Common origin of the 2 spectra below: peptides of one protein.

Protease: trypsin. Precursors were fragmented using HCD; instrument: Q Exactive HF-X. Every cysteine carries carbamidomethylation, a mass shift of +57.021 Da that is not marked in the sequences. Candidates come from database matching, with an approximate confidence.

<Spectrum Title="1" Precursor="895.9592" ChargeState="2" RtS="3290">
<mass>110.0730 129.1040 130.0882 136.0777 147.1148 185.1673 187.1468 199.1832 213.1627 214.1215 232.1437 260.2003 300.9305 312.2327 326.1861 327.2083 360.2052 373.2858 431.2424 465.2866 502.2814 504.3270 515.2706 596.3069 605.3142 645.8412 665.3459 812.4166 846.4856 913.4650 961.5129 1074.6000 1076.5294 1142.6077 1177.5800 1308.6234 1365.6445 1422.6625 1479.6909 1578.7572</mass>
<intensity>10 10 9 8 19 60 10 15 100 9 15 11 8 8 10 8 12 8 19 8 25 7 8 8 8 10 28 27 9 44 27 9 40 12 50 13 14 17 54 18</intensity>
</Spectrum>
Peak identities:
- imm(Y), 136.0777
- a2, 185.1673
- b2, 213.1627
- int. VGG, 214.1215
- y2, 232.1437
- b3, 312.2327
- int. LVGG, 327.2083
- y3, 360.2052
- y4, 431.2424
- b6-H2O, 465.2866
- y5, 502.2814
- y6, 665.3459
- y7, 812.4166
- y8, 913.4650
- y9, 1076.5294
- y10, 1177.5800
- y11, 1308.6234
- y12, 1365.6445
- y13, 1422.6625
- y14, 1479.6909
- y15, 1578.7572
Peptide: VLVGGGMTYTFYAAQGR (99%)

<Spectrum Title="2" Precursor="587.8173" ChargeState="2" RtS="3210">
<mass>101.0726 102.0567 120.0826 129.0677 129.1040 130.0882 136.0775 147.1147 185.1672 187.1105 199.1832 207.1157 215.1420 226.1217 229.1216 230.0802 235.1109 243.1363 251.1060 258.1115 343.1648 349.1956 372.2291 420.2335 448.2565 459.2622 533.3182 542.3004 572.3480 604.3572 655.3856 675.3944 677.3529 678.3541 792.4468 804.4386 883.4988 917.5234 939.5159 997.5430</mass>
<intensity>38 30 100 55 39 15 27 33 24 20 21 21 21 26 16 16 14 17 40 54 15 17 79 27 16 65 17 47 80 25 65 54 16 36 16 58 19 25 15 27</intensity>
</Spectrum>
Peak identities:
- a2, 101.0726
- imm(E), 102.0567
- b2, 129.0677
- y1-H2O, 129.1040
- y1-NH3, 130.0882
- y1, 147.1147
- b3, 258.1115
- y3, 349.1956
- y4, 420.2335
- y9++, 459.2622
- y5, 533.3182
- y6, 604.3572
- y7, 675.3944
- y8, 804.4386
- y9, 917.5234
Peptide: GAELEAAIAAMK (99%)

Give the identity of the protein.
Phosphoglycerate kinase (pgk, A0AAW9JT32, Carnobacterium maltaromaticum).

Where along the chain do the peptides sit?
GAELEAAIAAMK (97-108), VLVGGGMTYTFYAAQGR (220-236).

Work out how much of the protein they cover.
Residues covered: 29; residues in the protein: 394; coverage: 7%.